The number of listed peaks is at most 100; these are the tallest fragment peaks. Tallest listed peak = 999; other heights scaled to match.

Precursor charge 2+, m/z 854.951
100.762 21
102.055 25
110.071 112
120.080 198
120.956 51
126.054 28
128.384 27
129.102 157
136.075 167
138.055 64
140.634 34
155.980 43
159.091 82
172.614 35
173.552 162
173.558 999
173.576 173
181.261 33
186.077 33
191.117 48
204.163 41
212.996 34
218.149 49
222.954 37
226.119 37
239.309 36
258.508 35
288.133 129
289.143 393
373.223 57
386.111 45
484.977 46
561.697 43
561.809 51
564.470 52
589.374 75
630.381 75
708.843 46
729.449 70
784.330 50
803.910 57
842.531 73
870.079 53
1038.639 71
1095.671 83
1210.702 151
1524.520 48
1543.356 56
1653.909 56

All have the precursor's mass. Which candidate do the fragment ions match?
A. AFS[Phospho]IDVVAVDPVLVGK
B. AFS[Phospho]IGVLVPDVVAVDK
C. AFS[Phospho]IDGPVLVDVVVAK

Chosen: C (AFS[Phospho]IDGPVLVDVVVAK). Matched b and y ions by option: 3 for A, 3 for B and 7 for C.

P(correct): 0.99
Peak identities:
F immonium	120.08
y1-H2O	129.10
a2	191.12
y2	218.15
b3-H3PO4	288.13
b3	386.11
y6	630.38
y7	729.45
y8	842.53
y11	1095.67
y12	1210.70